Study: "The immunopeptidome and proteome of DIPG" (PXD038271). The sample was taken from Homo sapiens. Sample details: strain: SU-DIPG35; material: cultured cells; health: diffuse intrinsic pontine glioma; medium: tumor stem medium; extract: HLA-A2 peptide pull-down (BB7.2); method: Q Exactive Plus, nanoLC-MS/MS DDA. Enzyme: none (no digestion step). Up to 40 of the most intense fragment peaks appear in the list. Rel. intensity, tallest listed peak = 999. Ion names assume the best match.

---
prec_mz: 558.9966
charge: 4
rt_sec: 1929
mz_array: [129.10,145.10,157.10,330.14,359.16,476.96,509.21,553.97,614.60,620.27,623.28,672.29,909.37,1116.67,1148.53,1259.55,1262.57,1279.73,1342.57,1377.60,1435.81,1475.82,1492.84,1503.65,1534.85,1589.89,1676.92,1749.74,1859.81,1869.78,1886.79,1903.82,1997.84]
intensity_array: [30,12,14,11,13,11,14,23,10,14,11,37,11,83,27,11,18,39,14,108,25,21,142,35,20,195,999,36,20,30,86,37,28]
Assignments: 330.14 = b(5)++ | 359.16 = b(3) | 623.28 = b(10)-NH3++ | 672.29 = b(16)+++ | 1148.53 = b(9) | 1262.57 = b(10) | 1377.60 = b(11) | 1749.74 = b(14) | 1869.78 = b(15)-NH3 | 1886.79 = b(15) | 1997.84 = b(16)-NH3
Plausible peptides: {"DKDYHFKVDNDENEHQLS": 0.90}
Modifications: none; Monoisotopic mass: 2231.9720 Da; Precursor mass error: -6.6 ppm; Explained intensity: 18%; Bond coverage: 8 of 17; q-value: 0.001; From protein: Nucleophosmin (NPM1, P06748); Location: 26-43; Protein's organism: Homo sapiens